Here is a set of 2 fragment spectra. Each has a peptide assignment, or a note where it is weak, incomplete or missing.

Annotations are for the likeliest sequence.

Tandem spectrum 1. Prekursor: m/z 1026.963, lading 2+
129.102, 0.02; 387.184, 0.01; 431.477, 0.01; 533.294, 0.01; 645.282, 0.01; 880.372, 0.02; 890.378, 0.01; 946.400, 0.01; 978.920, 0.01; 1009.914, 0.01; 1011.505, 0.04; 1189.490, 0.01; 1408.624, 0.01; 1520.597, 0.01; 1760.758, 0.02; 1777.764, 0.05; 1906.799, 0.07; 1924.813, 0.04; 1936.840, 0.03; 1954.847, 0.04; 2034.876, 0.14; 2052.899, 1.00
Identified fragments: 533.294 [y4+], 1408.624 [y12+], 645.282 [b5+], 946.400 [b8+ +TAE], 1189.490 [b10+ +NE], 1777.764 [b15+], 1906.799 [b16+ +E], 129.102 [y1-H2O+], 387.184 [y3-H2O+], 1760.758 [b15-NH3+], 880.372 [b15-H2O++], 2052.899 [parent+]
Proposed sequence: RMQNDTAENETTEKEEK (prob. 90%)
Residues whose order the peaks leave open: R1-D5, T6-E8, N9-E10, T11-E13, K14-E15

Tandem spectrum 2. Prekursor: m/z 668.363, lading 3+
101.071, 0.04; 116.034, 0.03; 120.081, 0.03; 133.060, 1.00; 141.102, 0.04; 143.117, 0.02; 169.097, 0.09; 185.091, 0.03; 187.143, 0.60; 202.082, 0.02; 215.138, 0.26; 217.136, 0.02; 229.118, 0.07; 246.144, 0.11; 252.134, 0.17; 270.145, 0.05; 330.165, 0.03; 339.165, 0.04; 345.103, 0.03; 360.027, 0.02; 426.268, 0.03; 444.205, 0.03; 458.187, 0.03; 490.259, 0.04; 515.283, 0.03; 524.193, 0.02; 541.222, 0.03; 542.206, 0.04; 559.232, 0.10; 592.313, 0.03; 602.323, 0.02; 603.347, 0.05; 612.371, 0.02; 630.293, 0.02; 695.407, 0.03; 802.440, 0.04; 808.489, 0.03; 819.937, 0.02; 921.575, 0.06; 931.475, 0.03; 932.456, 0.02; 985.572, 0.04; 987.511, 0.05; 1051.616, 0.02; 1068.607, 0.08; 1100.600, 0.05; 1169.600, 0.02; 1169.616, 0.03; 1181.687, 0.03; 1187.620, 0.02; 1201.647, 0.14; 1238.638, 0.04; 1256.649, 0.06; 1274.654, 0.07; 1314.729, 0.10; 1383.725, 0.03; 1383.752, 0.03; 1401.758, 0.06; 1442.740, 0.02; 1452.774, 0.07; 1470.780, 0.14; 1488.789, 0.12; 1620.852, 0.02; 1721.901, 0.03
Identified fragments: none made
Proposed sequence: unidentified

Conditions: The material is from Homo sapiens. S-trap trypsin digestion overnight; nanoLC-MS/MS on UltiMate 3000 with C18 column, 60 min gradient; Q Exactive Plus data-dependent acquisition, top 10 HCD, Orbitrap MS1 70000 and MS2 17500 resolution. The enzyme used for digestion was trypsin. The software merged each recognised isotope cluster into one peak at charge 1.